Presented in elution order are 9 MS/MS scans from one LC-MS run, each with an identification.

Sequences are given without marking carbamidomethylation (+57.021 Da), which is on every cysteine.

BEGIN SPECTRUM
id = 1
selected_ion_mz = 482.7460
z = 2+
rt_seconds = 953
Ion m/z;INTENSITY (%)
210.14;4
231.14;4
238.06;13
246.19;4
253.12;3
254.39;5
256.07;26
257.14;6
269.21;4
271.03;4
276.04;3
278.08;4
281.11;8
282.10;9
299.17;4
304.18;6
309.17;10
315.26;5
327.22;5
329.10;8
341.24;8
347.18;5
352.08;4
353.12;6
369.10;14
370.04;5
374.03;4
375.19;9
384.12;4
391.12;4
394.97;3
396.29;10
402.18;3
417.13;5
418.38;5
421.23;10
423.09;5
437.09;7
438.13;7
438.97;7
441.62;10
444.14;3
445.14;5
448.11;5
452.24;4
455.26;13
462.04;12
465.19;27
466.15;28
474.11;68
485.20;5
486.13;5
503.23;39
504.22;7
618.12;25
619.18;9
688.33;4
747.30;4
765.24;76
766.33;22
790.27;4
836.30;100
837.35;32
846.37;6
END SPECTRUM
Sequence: KAFDQAER (confident)
Theoretical neutral mass: 963.4774 Da
Organism: Bacillus subtilis
Peak annotations:
* 304.18 = y2
* 329.10 = b3-H2O
* 347.18 = b3
* 375.19 = y3
* 444.14 = b4-H2O
* 445.14 = b4-NH3
* 462.04 = b4
* 474.11 = precursor-H2O^2
* 485.20 = y4-H2O
* 486.13 = y4-NH3
* 503.23 = y4
* 504.22 = y4 13C
* 618.12 = y5
* 619.18 = y5 13C
* 747.30 = y6-H2O
* 765.24 = y6
* 766.33 = y6 13C
* 790.27 = b7
* 836.30 = y7
* 837.35 = y7 13C

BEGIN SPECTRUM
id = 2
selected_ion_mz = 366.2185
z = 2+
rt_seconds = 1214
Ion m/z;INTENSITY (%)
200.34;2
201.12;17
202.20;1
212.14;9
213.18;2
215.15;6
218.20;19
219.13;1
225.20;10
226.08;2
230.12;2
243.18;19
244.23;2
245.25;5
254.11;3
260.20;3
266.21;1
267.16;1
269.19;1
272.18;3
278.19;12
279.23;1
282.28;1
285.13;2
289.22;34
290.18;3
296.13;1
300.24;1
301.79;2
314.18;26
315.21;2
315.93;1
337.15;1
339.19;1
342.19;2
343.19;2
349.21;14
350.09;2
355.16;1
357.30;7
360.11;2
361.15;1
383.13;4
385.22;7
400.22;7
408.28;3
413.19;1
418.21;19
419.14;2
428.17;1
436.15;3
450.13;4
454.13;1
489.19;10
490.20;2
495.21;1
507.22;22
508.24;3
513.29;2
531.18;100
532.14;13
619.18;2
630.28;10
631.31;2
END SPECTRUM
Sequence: TVLEAAK (confident)
Theoretical neutral mass: 730.4225 Da
Organism: Bacillus subtilis
Peak annotations:
* 201.12 = b2
* 218.20 = y2
* 272.18 = y3-NH3
* 289.22 = y3
* 314.18 = b3
* 357.30 = precursor-H2O^2
* 400.22 = y4-H2O
* 418.21 = y4
* 419.14 = y4 13C
* 531.18 = y5
* 532.14 = y5 13C
* 630.28 = y6
* 631.31 = y6 13C

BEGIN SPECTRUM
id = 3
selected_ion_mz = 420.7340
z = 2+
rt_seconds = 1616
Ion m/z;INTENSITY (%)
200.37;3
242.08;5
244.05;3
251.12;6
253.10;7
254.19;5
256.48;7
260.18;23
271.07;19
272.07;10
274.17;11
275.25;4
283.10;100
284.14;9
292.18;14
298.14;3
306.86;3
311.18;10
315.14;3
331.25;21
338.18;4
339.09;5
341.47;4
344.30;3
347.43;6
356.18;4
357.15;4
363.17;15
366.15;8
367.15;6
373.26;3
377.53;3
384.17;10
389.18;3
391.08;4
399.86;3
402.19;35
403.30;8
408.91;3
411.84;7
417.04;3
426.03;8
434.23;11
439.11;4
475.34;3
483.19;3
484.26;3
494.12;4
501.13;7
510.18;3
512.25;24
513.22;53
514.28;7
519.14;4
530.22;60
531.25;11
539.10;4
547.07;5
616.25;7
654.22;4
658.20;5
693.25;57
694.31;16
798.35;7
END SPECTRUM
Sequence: FYQAALK (confident)
Theoretical neutral mass: 839.4541 Da
Organism: Bacillus subtilis
Peak annotations:
* 260.18 = y2
* 283.10 = a2
* 311.18 = b2
* 331.25 = y3
* 402.19 = y4
* 403.30 = y4 13C
* 439.11 = b3
* 510.18 = b4
* 513.22 = y5-NH3
* 514.28 = y5-NH3 13C
* 530.22 = y5
* 531.25 = y5 13C
* 693.25 = y6

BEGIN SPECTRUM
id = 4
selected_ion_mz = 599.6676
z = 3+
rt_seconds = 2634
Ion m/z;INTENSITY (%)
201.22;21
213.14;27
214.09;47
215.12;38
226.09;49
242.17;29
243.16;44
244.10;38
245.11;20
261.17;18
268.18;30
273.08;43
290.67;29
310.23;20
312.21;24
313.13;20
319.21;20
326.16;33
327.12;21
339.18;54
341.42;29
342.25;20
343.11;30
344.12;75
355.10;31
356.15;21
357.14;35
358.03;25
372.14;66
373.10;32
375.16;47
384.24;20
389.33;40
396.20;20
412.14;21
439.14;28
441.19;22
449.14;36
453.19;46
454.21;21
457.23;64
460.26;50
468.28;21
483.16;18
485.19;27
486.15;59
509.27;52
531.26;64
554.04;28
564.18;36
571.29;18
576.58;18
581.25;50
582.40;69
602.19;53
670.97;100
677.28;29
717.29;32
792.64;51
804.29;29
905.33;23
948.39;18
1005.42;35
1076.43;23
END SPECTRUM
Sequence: VIPVAAGLAGGSSDAAATLR (confident)
Theoretical neutral mass: 1795.9792 Da
Organism: Bacillus subtilis
Peak annotations:
* 213.14 = b2
* 310.23 = b3
* 389.33 = y3
* 460.26 = y4
* 531.26 = y5
* 602.19 = y6
* 717.29 = y7
* 792.64 = b9 or y18^2
* 804.29 = y8
* 948.39 = y10
* 1005.42 = y11
* 1076.43 = y12

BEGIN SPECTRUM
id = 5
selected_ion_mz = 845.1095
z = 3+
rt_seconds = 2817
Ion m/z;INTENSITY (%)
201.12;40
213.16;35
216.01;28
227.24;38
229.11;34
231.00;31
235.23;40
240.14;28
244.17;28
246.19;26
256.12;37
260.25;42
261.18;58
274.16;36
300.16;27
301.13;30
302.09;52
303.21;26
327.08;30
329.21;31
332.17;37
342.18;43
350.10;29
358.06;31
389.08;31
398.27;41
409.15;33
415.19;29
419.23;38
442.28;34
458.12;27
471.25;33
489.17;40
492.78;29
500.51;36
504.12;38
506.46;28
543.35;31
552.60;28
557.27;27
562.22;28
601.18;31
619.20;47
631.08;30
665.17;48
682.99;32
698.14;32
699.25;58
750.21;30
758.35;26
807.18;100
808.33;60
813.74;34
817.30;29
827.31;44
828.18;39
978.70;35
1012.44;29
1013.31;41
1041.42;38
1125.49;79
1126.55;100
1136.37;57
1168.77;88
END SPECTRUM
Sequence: VVSGEVDRGILICGTGIGMSISANK (fairly confident)
Theoretical neutral mass: 2532.3040 Da
Organism: Bacillus subtilis
Peak annotations:
* 261.18 = y2
* 332.17 = y3
* 419.23 = y4
* 619.20 = y6
* 750.21 = y7
* 807.18 = y8 or b16^2
* 1012.44 = b10
* 1125.49 = b11

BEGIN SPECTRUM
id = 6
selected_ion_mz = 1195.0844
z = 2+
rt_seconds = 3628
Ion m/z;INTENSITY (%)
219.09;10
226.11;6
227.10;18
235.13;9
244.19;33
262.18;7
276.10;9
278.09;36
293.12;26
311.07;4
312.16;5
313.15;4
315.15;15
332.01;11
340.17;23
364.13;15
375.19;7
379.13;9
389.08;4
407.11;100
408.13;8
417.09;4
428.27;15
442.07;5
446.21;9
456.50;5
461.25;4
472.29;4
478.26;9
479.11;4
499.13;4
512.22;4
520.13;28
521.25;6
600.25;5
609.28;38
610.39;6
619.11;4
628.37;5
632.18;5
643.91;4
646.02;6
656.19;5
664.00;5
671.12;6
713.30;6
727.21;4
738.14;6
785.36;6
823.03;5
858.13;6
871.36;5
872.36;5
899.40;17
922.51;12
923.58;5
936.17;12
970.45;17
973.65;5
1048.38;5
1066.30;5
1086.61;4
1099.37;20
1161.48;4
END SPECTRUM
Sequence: [+42.0106]-AYELPELPYAYDALEPHIDK (fairly confident)
Theoretical neutral mass: 2388.1525 Da
Organism: Bacillus subtilis
Peak annotations:
* 244.19 = y2-H2O
* 262.18 = y2
* 375.19 = y3
* 512.22 = y4
* 609.28 = y5
* 610.39 = y5 13C
* 727.21 = b6-H2O
* 823.03 = y14^2
* 922.51 = y8
* 923.58 = y8 13C
* 936.17 = y16^2

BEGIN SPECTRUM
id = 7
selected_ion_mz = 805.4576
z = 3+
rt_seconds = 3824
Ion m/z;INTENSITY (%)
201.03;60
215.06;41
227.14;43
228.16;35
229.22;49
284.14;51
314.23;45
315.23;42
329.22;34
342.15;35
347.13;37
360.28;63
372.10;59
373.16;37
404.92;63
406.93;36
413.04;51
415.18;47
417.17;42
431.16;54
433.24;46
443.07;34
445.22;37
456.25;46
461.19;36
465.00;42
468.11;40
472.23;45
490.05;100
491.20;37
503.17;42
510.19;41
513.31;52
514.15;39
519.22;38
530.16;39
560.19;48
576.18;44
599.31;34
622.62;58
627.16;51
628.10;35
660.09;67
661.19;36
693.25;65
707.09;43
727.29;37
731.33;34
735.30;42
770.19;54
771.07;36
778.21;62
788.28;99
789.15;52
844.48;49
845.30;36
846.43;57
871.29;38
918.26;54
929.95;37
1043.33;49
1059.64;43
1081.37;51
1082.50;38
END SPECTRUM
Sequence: RVSGITDLSLNSIDVLAGIETLK (fairly confident)
Theoretical neutral mass: 2413.3428 Da
Organism: Bacillus subtilis
Peak annotations:
* 490.05 = y4
* 491.20 = y4 13C
* 513.31 = b5
* 622.62 = b12^2
* 660.09 = y6
* 661.19 = y6 13C
* 731.33 = y7
* 844.48 = y8

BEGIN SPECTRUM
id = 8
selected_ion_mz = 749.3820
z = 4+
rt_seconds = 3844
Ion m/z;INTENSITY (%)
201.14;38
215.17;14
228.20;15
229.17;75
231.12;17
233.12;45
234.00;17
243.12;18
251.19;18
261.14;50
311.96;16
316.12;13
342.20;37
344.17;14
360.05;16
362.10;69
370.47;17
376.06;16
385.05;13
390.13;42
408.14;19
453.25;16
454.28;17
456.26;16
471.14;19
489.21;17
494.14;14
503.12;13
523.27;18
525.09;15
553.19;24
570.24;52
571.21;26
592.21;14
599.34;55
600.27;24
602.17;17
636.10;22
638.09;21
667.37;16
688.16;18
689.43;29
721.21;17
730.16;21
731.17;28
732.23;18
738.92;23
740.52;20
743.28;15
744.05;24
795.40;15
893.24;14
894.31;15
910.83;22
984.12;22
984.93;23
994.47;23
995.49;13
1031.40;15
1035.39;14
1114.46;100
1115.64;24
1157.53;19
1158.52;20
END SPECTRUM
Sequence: VELNNPTPYFTELTAFYTYMPINKK (confident)
Theoretical neutral mass: 2993.4885 Da
Organism: Bacillus subtilis
Peak annotations:
* 201.14 = a2
* 229.17 = b2
* 342.20 = b3
* 456.26 = b4
* 553.19 = b5-NH3
* 570.24 = b5
* 571.21 = b5 13C
* 599.34 = y5
* 600.27 = y5 13C
* 667.37 = b6
* 738.92 = y12^2
* 795.40 = y13^2
* 984.12 = y16^2
* 994.47 = y8
* 995.49 = y8 13C
* 1114.46 = y18^2
* 1157.53 = y9
* 1158.52 = b10-NH3

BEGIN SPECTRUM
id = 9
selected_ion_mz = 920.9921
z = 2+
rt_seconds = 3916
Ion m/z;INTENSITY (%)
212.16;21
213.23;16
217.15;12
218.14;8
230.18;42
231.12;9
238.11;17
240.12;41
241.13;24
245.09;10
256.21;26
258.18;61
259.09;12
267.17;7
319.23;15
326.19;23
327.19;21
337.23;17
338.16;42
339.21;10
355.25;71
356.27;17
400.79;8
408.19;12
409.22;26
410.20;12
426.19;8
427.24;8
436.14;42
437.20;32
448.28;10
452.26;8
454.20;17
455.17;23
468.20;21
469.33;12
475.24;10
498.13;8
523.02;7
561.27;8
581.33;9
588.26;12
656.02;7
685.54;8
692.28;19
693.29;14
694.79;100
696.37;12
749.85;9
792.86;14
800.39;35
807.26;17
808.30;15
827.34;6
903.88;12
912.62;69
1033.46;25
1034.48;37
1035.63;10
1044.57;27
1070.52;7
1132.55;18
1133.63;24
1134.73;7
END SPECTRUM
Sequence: QEPVPSAVILDMLETAK (confident)
Theoretical neutral mass: 1839.9652 Da
Organism: Bacillus subtilis
Peak annotations:
* 230.18 = a2
* 240.12 = b2-H2O
* 258.18 = b2
* 319.23 = y3
* 338.16 = b3-NH3
* 355.25 = b3
* 356.27 = b3 13C
* 426.19 = a4
* 436.14 = b4-H2O
* 448.28 = y4
* 454.20 = b4
* 561.27 = y5
* 685.54 = y13-H2O^2
* 692.28 = y6 or b7-NH3
* 694.79 = y13^2
* 807.26 = y7
* 1033.46 = y9
* 1034.48 = b10
* 1035.63 = b10 13C
* 1132.55 = y10

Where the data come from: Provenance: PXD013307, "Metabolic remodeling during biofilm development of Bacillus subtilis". The sample under study is from Bacillus subtilis subsp. subtilis NCIB 3610 = ATCC 6051 = DSM 10. The sample: strain: NCIB 3610; material: pellicle biofilm cells; time: 32 h. Cleavage enzyme: trypsin. Peptide fragmentation: HCD. MS2 resolution: low (0.5 m/z tolerance).